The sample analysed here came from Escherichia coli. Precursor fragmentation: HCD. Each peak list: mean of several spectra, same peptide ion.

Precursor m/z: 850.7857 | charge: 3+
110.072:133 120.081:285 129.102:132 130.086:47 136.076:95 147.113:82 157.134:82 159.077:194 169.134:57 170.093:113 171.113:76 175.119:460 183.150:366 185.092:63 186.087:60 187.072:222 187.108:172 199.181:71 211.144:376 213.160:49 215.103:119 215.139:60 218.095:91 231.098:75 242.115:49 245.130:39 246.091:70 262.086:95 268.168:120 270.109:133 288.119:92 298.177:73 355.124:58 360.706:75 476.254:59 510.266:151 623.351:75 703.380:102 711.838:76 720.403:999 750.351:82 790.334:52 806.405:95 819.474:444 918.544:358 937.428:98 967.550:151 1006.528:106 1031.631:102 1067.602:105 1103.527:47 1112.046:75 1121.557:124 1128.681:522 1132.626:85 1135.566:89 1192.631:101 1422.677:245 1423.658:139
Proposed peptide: DATESIINALAVSDPLVVPLSFTR and a sodium ion in place of a proton (+21.982 Da), position not fixed by the fragments
Certainty: 99%
Protein match: Prophage bactoprenol glucosyl transferase homolog (yfdH, P77293)
Position in protein: 45-68
Fragment assignments:
  175.119 y1+
  510.266 y4+
  623.351 y5+
  720.403 y6+
  360.706 y6++
  819.474 y7+
  918.544 y8+
  1031.631 y9+
  1128.681 y10+
  187.072 b2+
  288.119 b3+
  937.428 b9+
  1121.557 b11+
  1422.677 b14+
  703.380 y6-NH3+
  270.109 b3-H2O+
  1103.527 b11-H2O+
  159.077 a2+
  171.113 int AV
  183.150 int PL-CO
  186.087 int NA
  187.108 int VS
  211.144 int PL
  213.160 int LV
  298.177 int PLS
  120.081 imm. F
  1423.658 b14+ iso1